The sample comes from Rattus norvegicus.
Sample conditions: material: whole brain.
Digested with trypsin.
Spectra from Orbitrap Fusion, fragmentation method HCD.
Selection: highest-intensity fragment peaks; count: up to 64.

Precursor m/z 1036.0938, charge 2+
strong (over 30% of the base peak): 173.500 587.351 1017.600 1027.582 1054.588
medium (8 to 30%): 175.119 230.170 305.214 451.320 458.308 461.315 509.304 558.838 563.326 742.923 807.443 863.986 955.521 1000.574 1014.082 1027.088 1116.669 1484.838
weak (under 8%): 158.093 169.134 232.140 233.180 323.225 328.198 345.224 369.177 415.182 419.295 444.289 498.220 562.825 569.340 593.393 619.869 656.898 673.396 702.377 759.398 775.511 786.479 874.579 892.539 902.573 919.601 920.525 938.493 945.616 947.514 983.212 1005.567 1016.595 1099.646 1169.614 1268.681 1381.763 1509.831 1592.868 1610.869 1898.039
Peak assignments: 175.119 = y1 +R | 232.140 = y2 +G | 345.224 = y3 +L | 458.308 = y4 +L | 587.351 = y5 +E | 702.377 = y6 +D | 759.398 = y7 +G | 955.521 = y9 +PV | 1054.588 = y10 +V | 1169.614 = y11 +D | 1268.681 = y12 +V | 1381.763 = y13 +I | 1509.831 = y15 +GA | 1610.869 = y16 +T | 461.315 = b1 +(tmtpro)-R | 902.573 = b6 | 1017.600 = b7 +D | 1116.669 = b8 +V | 558.838 = b8^2 | 656.898 = b10^2 +PV | 1484.838 = b12 +GD | 742.923 = b12^2 | 807.443 = b13^2 +E | 863.986 = b14^2 +L | 920.525 = b15^2 +L | 158.093 = y1-NH3 | 328.198 = y3-NH3 | 569.340 = y5-H2O | 938.493 = y9-NH3 | 1592.868 = y16-H2O | 673.396 = b4-NH3 | 786.479 = b5-NH3 | 1000.574 = b7-NH3 | 1099.646 = b8-NH3 | 874.579 = a6 | 1027.088 = p-H2O^2 | 1027.582 = p-NH3^2 | 369.177 = int PVGD | 415.182 = int GDEL | 498.220 = int PVGDE | 305.214 = cleaved tag
Matches:
- (tmtpro)-RTGAIVDVPVGDELLGR - 99%
Calculated mass: 2070.1758 Da | Share of listed intensity explained: 78% | Bonds covered: 14 of 16 | Order taken from the database: G3-A4, P9-V10